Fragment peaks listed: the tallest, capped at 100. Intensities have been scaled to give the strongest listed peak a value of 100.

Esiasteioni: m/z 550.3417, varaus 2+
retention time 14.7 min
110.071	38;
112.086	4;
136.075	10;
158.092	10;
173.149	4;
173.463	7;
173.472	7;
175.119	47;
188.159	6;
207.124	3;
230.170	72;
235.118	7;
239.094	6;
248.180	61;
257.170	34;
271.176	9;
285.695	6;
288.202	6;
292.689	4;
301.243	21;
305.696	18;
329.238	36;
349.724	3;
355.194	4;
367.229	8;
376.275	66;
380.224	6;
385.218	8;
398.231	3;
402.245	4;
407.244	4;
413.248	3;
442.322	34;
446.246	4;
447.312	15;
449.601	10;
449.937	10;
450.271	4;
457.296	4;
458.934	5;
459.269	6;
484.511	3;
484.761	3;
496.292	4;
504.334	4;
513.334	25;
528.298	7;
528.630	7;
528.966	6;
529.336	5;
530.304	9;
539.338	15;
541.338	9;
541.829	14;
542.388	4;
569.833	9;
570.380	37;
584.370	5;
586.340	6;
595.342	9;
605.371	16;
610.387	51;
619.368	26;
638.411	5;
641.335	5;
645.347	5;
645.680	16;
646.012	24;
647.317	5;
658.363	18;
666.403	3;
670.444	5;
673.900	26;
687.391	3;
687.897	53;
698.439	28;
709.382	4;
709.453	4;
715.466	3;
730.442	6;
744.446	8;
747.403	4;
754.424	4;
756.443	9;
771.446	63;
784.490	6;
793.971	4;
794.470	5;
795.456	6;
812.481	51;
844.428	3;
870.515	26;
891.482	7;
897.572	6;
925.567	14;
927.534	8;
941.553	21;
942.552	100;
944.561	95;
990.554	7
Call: (+229.16)-VLQQNLR (high)
PTMs: a TMT 6/10/11-plex tag on the N-terminus | Theoretical neutral mass: 1098.6712 Da | Precursor mass error: -2.2 ppm | Intensity explained: 34% | Bond coverage: 6 of 6 | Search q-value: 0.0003 | Source protein: Exocyst complex component Sec8 (CTHT_0061930, G0SE01) | Residues: 1010-1016 | Measured neutral mass: 1098.669 Da | Stretches of unproven order: none
Annotation: 112.086 -> immonium R-17; 158.092 -> y1-17; 175.119 -> y1; 230.170 -> tag ion; 271.176 -> y2-17; 288.202 -> y2; 301.243 -> a1; 329.238 -> b1; 385.218 -> y3-17; 402.245 -> y3; 442.322 -> b2; 530.304 -> y4; 541.338 -> p-18^2+; 541.829 -> p-17^2+; 542.388 -> a3; 570.380 -> b3; 641.335 -> y5-17; 658.363 -> y5; 670.444 -> a4; 698.439 -> b4; 754.424 -> y6-17; 771.446 -> y6; 784.490 -> a5; 794.470 -> b5-18; 795.456 -> b5-17; 812.481 -> b5; 897.572 -> a6; 925.567 -> b6

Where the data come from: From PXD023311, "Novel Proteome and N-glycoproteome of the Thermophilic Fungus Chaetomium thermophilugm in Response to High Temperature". The sample was taken from Thermochaetoides thermophila. Sample details: strain: CGMCC 3.17990; material: mycelium; medium: CCM medium; time: 3 days growth; temperature: 30, 50 and 55 °C mixed in one TMT set; fraction: 7. For digestion, trypsin was used. For these measurements the instrument was Q Exactive Plus and fragmentation was done by HCD.